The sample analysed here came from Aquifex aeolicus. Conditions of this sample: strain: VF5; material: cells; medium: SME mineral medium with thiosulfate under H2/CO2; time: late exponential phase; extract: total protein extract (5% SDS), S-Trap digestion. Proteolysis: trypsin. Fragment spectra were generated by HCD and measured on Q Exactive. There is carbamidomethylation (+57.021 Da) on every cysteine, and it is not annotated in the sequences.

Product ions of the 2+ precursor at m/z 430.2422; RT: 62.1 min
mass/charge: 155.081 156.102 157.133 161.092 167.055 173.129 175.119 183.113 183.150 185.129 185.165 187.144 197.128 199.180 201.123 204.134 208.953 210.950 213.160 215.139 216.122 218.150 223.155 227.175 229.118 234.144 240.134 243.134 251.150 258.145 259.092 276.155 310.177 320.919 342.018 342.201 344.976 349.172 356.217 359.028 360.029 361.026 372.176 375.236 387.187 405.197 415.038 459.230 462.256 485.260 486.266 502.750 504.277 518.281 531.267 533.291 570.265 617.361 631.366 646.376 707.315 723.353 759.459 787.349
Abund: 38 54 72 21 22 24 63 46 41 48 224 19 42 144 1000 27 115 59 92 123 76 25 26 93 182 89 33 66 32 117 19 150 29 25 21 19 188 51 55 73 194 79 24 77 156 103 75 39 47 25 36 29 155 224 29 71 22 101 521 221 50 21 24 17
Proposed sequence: DILLEEK
Estimated confidence: 98%
Also possible: none in contention
Modified residues: none | Calculated monoisotopic mass: 858.4698 Da | Mass error: -0.0 ppm | Explained intensity: 50% | Bond coverage: 4 of 6 | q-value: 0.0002
Interpreted peaks:
| m/z | ion |
|---|---|
| 199.180 | int IL-CO |
| 201.123 | a2 |
| 215.139 | int LE-CO |
| 227.175 | int IL |
| 229.118 | b2 |
| 243.134 | int LE |
| 258.145 | y2-H2O |
| 259.092 | int EE |
| 276.155 | y2 |
| 342.201 | b3 |
| 356.217 | int LLE |
| 372.176 | int LEE |
| 387.187 | y3-H2O |
| 405.197 | y3 |
| 485.260 | int LLEE |
| 518.281 | y4 |
| 631.366 | y5 |
Probably mixed in: VILAIDSK (2+, m/z 429.77): b2 213.160, y2 234.144, y3 349.172, y4 462.256, y5 533.291, y6 646.376, y7 759.459